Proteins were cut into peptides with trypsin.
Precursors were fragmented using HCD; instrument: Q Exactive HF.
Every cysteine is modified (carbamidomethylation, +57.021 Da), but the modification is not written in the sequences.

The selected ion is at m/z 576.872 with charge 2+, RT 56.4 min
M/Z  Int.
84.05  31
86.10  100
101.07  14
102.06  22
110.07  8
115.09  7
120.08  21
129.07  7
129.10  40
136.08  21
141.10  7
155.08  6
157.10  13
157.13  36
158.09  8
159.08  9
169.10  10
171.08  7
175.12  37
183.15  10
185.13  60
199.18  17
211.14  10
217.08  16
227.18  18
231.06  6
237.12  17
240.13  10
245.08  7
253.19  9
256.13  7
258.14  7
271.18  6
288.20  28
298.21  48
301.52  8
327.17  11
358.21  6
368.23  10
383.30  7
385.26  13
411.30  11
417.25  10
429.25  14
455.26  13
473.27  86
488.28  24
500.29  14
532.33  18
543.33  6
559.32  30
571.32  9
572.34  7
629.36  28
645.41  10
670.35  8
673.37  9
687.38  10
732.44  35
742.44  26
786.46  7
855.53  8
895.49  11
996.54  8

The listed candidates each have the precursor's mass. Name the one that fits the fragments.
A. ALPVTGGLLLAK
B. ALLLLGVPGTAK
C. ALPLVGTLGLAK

Candidate B. Counting the matched b and y ions gives 1 for A, 8 for B and 1 for C.

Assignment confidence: 99%
Interpreted peaks: immonium L/I (86.10); y1-18 (129.10); a2 (157.13); b2 (185.13); PGT internal (256.13); b3 (298.21); PGTA internal (327.17); a4 (383.30); b4 (411.30); y5-18 (455.26); y5 (473.27); y6 (572.34); y7 (629.36); y8 (742.44); y9 (855.53)
Probably co-isolated: APLFAALDDEQAAELR (3+, m/z 577.30): b2 (169.10); y1 (175.12); y2 (288.20); y3 (417.25); b4 (429.25); y4 (488.28); b5 (500.29); y5 (559.32); b6 (571.32); y6 (687.38)